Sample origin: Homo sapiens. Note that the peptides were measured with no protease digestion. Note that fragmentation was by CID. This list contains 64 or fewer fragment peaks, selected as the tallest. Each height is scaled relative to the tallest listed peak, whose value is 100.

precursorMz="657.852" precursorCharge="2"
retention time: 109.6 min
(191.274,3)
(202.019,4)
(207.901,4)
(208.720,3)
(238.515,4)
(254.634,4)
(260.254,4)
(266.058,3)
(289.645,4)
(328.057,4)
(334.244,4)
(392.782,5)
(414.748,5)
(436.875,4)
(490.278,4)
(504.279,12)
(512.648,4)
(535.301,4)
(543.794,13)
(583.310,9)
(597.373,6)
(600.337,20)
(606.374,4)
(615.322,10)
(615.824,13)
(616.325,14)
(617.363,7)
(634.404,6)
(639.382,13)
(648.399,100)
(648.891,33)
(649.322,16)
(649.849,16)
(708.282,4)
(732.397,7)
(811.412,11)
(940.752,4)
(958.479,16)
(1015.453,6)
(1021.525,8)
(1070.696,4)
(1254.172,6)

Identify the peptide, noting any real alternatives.
DLKFIDTTSKF [99%]

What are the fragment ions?
y5 583.310
y7 811.412
y8 958.479
y9^2+ 543.794
y10^2+ 600.337
b4 504.279
b5 617.363
b6 732.397
b9 1021.525

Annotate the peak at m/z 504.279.
The identity of the m/z 504.279 peak is b4: the first 4 residues (DLKF), charge 1+.